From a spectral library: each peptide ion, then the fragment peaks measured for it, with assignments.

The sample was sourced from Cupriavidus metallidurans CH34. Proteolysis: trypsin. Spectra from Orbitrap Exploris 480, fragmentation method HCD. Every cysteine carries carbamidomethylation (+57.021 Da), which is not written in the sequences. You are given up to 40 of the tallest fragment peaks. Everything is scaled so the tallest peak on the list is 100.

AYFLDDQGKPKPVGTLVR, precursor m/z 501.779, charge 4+
155.081=11%; 169.134=13%; 175.119=23% "y1"; 186.123=15% "GK internal"; 207.113=100% "a2"; 215.139=18% "TL internal"; 219.149=41%; 226.155=16% "KP internal"; 233.165=59% "FL-CO internal"; 235.108=21% "b2"
242.149=15%; 243.134=19%; 247.144=23%; 260.106=10%; 261.159=10% "FL internal"; 283.143=13%; 348.155=9%; 357.213=10%; 371.236=13% "y7^2"; 385.188=10%
431.191=9%; 435.231=14%; 545.340=24% "y5"; 551.292=9%; 573.288=13%; 576.365=8% "y11^2"; 631.882=9% "y12-NH3^2"; 640.398=8% "y12^2"; 640.899=8% "y12^2 isotope"; 644.304=19%
650.364=9%; 697.909=17% "y13^2"; 728.419=9%; 741.461=44% "y7"; 755.422=47% "y14^2"; 757.409=47%; 763.445=21%; 811.965=18% "y15^2"; 904.472=13%; 966.608=70% "y9"
Posterior probability: 99%

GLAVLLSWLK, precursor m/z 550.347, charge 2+
120.081=10%; 122.298=7%; 128.949=6%; 129.102=10% "y1-H2O"; 141.063=7%; 143.118=100% "a2"; 147.113=12% "y1"; 159.077=8%; 159.092=11% "imm(W)"; 171.113=67% "b2"
185.164=7%; 187.073=11%; 197.129=9%; 226.119=7%; 242.148=53% "b3"; 260.197=13% "y2"; 268.167=8%; 274.119=15% "SW internal"; 302.098=19%; 446.274=9% "y3"
533.306=18% "y4"; 619.811=7%; 628.415=10%; 646.390=26% "y5"; 699.449=14%; 759.479=26% "y6"; 771.931=8%; 858.543=10% "y7"; 929.587=10% "y8"
Posterior probability: 99%